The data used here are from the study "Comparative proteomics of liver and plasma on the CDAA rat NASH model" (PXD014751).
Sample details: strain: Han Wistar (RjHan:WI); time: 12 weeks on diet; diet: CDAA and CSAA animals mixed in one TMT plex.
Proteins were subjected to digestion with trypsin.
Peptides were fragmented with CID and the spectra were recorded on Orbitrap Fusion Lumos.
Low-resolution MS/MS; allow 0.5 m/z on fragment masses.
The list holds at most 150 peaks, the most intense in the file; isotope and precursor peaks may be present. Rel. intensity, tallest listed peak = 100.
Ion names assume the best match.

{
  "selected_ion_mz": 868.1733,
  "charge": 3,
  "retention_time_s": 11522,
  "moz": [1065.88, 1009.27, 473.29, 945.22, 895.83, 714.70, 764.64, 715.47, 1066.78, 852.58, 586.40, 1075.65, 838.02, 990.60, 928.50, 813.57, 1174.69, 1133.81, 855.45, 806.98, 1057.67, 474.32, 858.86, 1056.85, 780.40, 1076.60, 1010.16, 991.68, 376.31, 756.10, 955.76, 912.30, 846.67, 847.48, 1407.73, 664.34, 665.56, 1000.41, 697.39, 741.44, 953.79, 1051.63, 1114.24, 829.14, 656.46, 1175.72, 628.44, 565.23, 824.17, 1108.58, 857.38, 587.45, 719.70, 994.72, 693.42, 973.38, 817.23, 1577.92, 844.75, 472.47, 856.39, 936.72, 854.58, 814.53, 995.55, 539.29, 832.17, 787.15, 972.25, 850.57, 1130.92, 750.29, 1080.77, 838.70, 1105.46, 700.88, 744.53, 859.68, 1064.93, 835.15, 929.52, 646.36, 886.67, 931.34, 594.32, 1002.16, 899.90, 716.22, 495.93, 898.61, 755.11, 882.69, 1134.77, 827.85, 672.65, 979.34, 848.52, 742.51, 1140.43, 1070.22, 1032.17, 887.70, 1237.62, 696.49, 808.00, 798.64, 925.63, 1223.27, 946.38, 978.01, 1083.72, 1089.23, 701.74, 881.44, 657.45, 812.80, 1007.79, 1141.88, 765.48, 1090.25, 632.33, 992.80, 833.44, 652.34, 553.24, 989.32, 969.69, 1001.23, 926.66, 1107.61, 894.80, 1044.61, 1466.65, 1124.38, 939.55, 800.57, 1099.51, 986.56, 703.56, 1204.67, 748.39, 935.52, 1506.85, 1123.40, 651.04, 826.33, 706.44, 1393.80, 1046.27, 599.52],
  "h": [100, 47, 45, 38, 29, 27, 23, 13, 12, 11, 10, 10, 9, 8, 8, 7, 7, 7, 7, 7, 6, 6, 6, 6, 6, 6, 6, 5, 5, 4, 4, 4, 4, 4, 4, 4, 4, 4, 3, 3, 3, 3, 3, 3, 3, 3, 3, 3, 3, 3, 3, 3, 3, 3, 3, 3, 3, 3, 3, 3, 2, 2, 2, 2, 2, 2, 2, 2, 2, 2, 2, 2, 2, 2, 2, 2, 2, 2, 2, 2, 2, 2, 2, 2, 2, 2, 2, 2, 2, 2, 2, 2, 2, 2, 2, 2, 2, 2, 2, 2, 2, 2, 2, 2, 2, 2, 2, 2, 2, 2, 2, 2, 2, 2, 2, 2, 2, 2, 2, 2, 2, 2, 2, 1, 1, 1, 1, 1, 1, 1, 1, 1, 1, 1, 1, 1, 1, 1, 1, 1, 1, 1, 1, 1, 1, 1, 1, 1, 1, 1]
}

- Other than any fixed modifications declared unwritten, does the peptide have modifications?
  Yes, list a TMT 6/10/11-plex tag on the N-terminus and a TMT 6/10/11-plex tag on K19.

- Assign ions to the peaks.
  376.31 y1 +K(tmt), 473.29 y2 +P, 586.40 y3 +I, 813.57 y5 +VQ, 928.50 y6 +D, 1075.65 y7 +F, 1174.69 y8 +V, 806.98 y12++, 693.42 b4, 780.40 b5 +S, 990.60 b7 +PL, 764.64 b12++, 838.02 b13++ +F, 895.83 b14++ +D, 945.22 b15++ +V, 1009.27 b16++ +Q, 1065.88 b17++ +I, 1114.24 b18++ +P, 697.39 y4-NH3, 539.29 b3-NH3, 714.70 b11++ or y4, 474.32 y2 13C, 587.45 y3 13C, 814.53 y5 13C, 929.52 y6 13C, 991.68 b7 13C, 1076.60 y7 13C, 1175.72 y8 13C

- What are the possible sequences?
  (tmt)-LVNHSPLPQNVVFDVQIPK(tmt)
Conf.: 0.99

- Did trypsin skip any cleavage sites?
  No missed sites.